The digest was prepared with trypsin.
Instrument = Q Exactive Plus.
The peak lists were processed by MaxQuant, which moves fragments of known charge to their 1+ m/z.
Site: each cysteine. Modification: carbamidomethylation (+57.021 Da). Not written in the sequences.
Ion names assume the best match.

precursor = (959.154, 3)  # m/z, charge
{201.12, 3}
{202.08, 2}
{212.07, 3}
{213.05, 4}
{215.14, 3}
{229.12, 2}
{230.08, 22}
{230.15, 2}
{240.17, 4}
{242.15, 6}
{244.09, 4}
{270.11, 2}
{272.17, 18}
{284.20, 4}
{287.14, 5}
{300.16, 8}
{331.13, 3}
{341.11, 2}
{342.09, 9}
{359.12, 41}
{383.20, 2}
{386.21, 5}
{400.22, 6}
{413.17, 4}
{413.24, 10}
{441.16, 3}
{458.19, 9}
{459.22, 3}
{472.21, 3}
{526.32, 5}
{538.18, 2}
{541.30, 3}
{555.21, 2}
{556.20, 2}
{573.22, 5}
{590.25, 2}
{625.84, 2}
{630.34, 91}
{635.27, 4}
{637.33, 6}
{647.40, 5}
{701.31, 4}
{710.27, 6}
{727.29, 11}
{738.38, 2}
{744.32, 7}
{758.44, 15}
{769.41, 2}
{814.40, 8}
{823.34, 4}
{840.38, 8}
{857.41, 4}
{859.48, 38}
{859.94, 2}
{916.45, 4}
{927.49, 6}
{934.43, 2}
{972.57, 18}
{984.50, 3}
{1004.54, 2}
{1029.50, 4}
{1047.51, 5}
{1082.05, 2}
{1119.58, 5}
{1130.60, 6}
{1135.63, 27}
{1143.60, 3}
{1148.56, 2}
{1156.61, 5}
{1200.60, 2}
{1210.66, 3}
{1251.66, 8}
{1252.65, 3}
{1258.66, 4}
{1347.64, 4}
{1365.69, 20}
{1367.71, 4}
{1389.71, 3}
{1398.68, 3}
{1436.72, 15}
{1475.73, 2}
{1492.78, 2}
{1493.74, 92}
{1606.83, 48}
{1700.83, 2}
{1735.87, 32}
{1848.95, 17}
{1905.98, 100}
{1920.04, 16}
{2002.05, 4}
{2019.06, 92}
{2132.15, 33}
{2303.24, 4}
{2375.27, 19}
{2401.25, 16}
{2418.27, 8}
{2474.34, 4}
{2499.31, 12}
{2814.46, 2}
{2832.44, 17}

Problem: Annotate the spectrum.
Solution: y2 +PR at 272.17, y5 +PFN at 630.34, y6 +K at 758.44, y7 +T at 859.48, y8 +I at 972.57, y9 +Y at 1135.63, y10^2 +D at 625.84, y11 +D at 1365.69, y12 +A at 1436.72, y13 +G at 1493.74, y14 +I at 1606.83, y15 +E at 1735.87, y16 +L at 1848.95, y17 +G at 1905.98, y18 +L at 2019.06, y19 +I at 2132.15, y20 +K[+43.0058] at 2303.24, y21 +D at 2418.27, b2 +DN at 230.08, b3 +E at 359.12, b4 +V at 458.19, b5 +D at 573.22, b6 +K[+43.0058] at 744.32, b7 +I at 857.41, y13-H2O at 1475.73, y18-NH3 at 2002.05, y21-NH3 at 2401.25, b2-H2O at 212.07, b2-NH3 at 213.05, b3-H2O at 341.11, b3-NH3 at 342.09, b4-NH3 at 441.16, b5-H2O at 555.21, b6-NH3 at 727.29, b7-NH3 at 840.38, b14-H2O at 1492.78, a2 at 202.08, a3 at 331.13, int(EV-CO) at 201.12, int(IT) at 215.14, int(EV) at 229.12, int(TK) at 230.15, int(IGA) at 242.15, int(NE) at 244.09, int(ILG) at 284.20, int(DK[+43.0058]) at 287.14, int(GLE) at 300.16, int(VDK[+43.0058]) at 386.21, int(DK[+43.0058]I) at 400.22, int(LGLE) at 413.24

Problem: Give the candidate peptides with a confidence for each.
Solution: DNEVDK[+43.0058]ILGLEIGADDYITKPFNPR - 90%

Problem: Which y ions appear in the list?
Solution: y2, y5, y6, y7, y8, y9, y10, y11, y12, y13, y14, y15, y16, y17, y18, y19, y20 and y21.

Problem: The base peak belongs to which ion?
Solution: Ion: y17. m/z: 1905.98. Corresponds to the last 17 residues (GLEIGADDYITKPFNPR), charge 1+.

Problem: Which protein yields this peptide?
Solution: Aerobic respiration control protein ArcA (arcA, A0A7H8UA46), residues 84 to 108.